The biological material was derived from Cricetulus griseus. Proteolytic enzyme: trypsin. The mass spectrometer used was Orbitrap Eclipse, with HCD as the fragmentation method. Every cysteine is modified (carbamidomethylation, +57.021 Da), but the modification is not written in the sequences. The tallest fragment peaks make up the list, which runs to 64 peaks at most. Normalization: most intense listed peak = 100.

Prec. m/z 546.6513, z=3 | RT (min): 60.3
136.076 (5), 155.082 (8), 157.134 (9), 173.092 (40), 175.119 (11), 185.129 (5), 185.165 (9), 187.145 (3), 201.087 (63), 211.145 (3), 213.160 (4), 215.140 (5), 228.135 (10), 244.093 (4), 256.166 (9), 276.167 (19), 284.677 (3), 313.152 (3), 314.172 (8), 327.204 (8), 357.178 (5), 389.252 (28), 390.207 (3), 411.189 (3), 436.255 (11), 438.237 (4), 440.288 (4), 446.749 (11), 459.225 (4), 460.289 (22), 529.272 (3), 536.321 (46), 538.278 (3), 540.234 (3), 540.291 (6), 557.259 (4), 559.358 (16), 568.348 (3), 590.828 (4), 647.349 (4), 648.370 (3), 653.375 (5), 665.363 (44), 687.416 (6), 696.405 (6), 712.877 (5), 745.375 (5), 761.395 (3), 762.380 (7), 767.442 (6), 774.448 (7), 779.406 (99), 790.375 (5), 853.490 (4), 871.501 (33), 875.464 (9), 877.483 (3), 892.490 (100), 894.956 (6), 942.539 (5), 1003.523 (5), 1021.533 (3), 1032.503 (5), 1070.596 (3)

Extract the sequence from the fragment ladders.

Since the precursor at m/z 546.6513 has charge 3+, its neutral mass is 1636.932 Da.

y ladder, starting at 19.018 for water plus a proton, read from the C-terminus:
y1 175.119: +156.101 = R
y2 276.167: +101.048 = T
y3 389.252: +113.085 = L/I
y4 460.289: +71.037 = A
y5 559.358: +99.069 = V
y6 687.416: +128.058 = Q
y7 774.448: +87.032 = S
y8 871.501: +97.053 = P
y9 942.539: +71.038 = A
y10 1070.596: +128.057 = Q
From the last y ion up to MH+: 567.34 = a gap (residues unknown)

From the N-terminus, the b series, with one proton (1.007) as its origin:
b? 256.166: +255.159 = perhaps R + V (order unknown)
b? 327.204: +71.038 = A
b? 440.288: +113.084 = L/I
b? 568.348: +128.060 = Q
b? 696.405: +128.057 = Q
b? 767.442: +71.037 = A

These steps get as far as <gap 255.159>ALQQAPSQVALTR, leaving the gaps open. I and L are not distinguished.

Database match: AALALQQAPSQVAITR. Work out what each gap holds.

255.159: AAL, 255.158 by calculation
The whole peptide comes to 1636.926 Da, against 1636.932 measured.

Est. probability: 0.99
What each peak is: y8 871.501 | y3 389.252 | y4 460.289 | y2 276.167 | y5 559.358 | y8^2+ 436.255 | y1 175.119 | b3 256.166 | b4 327.204 | y7 774.448 | b8 767.442 | y6 687.416 | b7 696.405 | y9 942.539 | b5 440.288 | y8-H2O 853.490 | y11-H2O^2+ 590.828 | b6 568.348 | int PSQ 313.152 | y10 1070.596
Probably mixed in: AELNEFLTR (2+, m/z 546.79): b2 201.087 | b3 314.172 | y4 536.321 | b5 557.259 | y5 665.363 | y6 779.406 | y7 892.490 | y8 1021.533